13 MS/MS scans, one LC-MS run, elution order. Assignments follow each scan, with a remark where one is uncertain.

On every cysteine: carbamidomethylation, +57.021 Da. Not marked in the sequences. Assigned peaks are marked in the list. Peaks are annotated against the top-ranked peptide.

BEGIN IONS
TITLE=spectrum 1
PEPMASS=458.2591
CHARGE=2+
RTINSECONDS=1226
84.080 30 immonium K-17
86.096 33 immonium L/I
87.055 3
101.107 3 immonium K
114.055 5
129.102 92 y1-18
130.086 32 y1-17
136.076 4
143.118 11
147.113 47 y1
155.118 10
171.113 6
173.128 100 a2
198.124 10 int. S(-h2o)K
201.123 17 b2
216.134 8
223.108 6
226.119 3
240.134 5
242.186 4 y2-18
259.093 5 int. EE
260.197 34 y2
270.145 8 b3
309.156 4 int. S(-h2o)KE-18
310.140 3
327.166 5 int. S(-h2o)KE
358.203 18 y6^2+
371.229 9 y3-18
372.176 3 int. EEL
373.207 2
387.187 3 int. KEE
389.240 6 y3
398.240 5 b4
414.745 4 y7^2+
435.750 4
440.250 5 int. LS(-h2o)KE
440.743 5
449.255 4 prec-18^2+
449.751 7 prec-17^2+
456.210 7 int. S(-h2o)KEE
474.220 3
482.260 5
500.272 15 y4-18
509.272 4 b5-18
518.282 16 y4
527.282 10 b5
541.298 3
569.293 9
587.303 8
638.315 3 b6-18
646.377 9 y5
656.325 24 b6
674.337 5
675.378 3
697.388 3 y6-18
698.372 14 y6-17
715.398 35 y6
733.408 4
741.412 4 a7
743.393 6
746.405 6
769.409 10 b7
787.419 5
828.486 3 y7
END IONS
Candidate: SLS(-h2o)KEELK
Confidence: 85%
Neutral mass: 914.504 Da; Residues the ladder does not order: none

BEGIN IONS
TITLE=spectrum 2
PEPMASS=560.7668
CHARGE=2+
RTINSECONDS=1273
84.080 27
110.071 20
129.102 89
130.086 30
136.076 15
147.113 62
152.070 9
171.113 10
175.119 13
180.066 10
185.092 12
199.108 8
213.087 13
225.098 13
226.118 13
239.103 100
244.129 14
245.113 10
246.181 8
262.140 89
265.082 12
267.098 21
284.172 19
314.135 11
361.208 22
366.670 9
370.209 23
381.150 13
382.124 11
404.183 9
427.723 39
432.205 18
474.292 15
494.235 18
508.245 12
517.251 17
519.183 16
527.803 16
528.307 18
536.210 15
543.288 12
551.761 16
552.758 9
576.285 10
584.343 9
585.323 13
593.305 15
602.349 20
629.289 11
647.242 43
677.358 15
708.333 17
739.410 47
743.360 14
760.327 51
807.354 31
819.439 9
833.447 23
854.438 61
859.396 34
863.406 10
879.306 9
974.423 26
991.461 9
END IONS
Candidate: none found
Neutral mass: 1119.519 Da

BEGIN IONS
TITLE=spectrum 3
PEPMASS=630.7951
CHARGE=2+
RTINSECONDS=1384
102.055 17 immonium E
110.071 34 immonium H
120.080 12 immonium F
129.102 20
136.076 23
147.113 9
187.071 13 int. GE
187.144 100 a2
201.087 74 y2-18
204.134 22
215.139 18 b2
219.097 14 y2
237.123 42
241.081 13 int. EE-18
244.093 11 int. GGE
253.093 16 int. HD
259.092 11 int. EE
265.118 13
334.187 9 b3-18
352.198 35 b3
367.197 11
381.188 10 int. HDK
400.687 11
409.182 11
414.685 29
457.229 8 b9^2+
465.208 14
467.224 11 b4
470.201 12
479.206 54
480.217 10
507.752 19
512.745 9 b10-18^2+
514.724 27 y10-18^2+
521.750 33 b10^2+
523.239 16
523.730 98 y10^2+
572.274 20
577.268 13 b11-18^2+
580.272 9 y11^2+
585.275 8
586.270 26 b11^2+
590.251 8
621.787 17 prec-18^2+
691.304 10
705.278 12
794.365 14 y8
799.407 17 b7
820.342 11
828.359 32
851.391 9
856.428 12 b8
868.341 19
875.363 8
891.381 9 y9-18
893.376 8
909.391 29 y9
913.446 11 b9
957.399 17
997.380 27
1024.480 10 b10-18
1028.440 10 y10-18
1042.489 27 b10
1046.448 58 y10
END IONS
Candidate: TLHDKGFGGEEA
Confidence: 99%
Taxon: Prevotella intermedia; Neutral mass: 1259.576 Da; Residues the ladder does not order: K5-F7

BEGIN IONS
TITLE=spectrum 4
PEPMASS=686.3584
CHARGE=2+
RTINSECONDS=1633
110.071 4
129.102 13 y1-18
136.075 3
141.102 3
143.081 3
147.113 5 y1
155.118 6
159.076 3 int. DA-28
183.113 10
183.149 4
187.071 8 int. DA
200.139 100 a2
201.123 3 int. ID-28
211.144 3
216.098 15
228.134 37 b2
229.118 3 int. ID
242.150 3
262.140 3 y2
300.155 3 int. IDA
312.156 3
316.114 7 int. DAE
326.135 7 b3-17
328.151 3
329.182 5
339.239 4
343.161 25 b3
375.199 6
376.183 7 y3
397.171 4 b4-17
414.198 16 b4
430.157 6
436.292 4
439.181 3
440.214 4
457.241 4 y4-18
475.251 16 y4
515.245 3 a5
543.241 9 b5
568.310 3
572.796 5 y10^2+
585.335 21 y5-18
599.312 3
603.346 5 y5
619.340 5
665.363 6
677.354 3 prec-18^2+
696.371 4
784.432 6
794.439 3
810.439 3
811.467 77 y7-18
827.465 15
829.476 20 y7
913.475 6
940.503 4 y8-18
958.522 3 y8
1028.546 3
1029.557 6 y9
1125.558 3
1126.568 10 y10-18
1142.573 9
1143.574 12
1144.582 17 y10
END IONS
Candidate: NIDAEP(ox)IKVNDK
Confidence: 70%
Neutral mass: 1370.702 Da

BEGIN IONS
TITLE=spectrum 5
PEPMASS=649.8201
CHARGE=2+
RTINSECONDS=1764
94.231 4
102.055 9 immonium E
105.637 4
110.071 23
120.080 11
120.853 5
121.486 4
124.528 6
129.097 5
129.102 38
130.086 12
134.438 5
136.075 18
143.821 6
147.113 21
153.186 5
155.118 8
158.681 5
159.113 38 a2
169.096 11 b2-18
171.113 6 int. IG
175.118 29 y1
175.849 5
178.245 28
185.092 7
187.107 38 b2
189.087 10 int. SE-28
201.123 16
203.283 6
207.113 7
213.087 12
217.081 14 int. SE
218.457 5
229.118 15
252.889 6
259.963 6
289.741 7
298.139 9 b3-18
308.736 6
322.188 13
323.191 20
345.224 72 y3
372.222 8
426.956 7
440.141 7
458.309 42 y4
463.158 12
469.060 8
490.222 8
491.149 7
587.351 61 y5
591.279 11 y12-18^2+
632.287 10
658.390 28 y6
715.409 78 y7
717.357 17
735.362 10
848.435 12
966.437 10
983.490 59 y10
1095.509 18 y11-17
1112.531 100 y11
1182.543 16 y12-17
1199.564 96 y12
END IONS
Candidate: VSED(-h2o)GNGAEIGLR
Confidence: 85%
Neutral mass: 1297.626 Da; Residues the ladder does not order: D4-N6, G11-L12

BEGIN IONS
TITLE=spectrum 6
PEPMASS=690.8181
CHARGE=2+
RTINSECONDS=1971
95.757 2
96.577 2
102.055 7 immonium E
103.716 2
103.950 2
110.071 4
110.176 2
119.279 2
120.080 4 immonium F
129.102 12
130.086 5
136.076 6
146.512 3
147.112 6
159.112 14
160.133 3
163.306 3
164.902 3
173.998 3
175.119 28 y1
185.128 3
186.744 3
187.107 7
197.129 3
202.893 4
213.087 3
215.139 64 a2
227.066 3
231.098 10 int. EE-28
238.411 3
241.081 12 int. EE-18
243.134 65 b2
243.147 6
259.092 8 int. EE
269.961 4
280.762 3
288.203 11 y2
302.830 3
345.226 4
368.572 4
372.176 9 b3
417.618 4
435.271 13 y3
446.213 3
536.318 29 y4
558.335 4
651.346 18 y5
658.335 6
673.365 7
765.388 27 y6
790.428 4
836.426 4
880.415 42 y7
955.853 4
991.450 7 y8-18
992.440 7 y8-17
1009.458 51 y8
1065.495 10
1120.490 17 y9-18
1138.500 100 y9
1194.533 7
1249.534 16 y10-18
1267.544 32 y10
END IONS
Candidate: IEEEDNDTFIR
Confidence: 99%
Taxon: Prevotella intermedia; Neutral mass: 1379.622 Da; Residues the ladder does not order: none

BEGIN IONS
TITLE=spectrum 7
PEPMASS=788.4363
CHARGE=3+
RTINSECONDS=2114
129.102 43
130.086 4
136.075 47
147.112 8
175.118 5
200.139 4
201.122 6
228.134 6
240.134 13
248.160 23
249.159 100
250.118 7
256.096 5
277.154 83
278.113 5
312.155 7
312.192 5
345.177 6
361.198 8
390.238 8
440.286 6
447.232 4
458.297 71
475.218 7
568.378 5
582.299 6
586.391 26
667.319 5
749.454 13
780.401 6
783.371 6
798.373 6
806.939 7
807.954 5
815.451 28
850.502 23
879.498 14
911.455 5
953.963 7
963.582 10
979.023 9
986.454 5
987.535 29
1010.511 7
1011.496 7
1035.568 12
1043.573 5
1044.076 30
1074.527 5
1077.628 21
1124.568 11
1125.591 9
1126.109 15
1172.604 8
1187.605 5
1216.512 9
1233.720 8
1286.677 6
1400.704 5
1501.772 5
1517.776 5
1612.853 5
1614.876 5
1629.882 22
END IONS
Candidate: no peptide assigned
Neutral mass: 2362.287 Da

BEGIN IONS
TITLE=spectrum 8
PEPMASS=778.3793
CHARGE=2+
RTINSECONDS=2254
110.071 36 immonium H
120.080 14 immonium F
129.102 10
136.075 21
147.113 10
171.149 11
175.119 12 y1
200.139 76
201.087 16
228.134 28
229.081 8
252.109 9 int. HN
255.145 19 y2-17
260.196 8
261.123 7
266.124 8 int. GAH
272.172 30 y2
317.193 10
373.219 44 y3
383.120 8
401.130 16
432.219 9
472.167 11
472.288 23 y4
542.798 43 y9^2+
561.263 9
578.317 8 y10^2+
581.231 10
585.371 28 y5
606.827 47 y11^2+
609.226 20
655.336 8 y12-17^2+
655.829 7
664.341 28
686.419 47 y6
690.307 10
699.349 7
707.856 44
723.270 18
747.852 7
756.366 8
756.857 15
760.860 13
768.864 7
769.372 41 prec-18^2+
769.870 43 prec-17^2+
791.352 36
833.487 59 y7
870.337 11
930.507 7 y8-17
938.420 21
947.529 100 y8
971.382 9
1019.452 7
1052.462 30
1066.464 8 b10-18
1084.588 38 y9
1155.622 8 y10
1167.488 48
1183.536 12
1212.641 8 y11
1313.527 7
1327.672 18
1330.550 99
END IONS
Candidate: NS(fo)NGAHNFTIVTPR
Confidence: 60%
Other candidates: (fo)-NSNGAHNFTIVTPR [20%]
Neutral mass: 1554.744 Da

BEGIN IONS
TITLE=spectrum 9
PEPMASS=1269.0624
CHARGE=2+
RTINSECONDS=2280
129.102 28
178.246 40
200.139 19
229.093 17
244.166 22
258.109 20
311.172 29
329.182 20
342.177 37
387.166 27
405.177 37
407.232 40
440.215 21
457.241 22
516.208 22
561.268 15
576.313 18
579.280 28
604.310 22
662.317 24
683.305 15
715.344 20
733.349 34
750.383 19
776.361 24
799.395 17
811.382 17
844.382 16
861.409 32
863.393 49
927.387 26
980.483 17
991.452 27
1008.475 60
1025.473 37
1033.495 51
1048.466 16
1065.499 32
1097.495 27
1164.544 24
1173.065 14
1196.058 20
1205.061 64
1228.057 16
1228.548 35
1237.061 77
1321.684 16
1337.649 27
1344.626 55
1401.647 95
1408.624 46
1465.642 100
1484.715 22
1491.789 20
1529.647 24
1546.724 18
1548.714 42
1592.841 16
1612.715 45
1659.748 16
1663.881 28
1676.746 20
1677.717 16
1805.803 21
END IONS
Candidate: no confident match
Neutral mass: 2536.110 Da

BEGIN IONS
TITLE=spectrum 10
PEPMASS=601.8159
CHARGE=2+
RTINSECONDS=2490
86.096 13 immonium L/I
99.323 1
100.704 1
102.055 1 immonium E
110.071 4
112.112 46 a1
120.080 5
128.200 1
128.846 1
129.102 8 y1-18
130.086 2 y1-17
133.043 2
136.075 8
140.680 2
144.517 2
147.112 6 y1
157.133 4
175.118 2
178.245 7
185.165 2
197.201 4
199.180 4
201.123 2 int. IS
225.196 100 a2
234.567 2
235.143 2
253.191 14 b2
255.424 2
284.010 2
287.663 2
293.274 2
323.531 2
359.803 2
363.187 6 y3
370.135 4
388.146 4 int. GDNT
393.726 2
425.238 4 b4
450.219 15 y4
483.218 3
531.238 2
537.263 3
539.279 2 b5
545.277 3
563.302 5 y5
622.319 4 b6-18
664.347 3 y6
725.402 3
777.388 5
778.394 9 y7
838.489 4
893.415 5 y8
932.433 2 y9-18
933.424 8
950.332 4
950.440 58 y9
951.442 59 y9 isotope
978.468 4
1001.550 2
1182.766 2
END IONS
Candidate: (+26)-LIGDNTISSEK
Confidence: 65%
Neutral mass: 1201.617 Da

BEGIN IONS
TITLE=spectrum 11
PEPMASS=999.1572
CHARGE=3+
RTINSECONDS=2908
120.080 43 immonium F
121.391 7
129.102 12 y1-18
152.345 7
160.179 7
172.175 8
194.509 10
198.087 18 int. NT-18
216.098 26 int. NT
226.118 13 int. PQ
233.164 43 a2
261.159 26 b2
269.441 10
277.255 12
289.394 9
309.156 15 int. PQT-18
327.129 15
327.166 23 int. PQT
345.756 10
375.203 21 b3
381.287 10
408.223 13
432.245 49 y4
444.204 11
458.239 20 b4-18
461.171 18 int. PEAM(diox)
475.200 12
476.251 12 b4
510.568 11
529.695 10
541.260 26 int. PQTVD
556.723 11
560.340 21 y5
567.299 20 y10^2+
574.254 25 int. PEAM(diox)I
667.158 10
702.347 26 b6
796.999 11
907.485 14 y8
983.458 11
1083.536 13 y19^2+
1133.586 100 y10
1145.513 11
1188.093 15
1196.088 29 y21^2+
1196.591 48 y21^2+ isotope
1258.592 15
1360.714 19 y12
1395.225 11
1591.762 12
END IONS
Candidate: FLNTEPQTVDFLDDNLPEAM(diox)IKPSTK
Confidence: 40%
Neutral mass: 2994.450 Da

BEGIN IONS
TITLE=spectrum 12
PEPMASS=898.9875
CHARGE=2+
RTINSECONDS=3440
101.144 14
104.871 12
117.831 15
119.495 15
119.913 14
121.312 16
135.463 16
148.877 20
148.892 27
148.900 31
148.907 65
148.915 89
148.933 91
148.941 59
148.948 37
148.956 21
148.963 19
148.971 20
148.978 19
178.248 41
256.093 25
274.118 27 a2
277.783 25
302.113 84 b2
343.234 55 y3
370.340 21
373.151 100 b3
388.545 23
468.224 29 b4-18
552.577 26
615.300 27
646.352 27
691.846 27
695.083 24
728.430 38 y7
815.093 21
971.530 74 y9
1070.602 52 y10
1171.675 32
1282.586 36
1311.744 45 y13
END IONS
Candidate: DWAIGAIVGWGK(ac)GTPVK
Confidence: 40%
Neutral mass: 1795.960 Da

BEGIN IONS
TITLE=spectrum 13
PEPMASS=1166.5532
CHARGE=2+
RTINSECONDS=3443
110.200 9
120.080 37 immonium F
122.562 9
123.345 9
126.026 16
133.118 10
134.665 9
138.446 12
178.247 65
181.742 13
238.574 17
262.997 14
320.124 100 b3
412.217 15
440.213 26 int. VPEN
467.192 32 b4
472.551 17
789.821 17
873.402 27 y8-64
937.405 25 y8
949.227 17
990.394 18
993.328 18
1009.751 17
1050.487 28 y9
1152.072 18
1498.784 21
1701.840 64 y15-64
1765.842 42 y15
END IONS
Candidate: DGFFVPENVYIIGTM(ox)NDIDR via the M+1 peak
Confidence: 90%
Neutral mass: 2331.092 Da (M+1 peak); Residues the ladder does not order: D1-F3, P6-I11, G13-R20

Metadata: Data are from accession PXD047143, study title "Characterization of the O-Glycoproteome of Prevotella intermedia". This sample is of Prevotella intermedia ATCC 25611 = DSM 20706 origin. Prevotella intermedia was fractionated into membrane, soluble, detergent-extracted inner membrane and outer membrane vesicle samples to characterise its O-glycoproteome. Some membrane and vesicle samples were partially deglycosylated with trifluoromethanesulfonic acid. Proteins were separated by SDS-PAGE into 12 gel segments, digested and analysed by LC-MS/MS. Experimental condition: strain: ATCC 25611. For digestion, trypsin was used. Analysis was carried out on Orbitrap Fusion Lumos.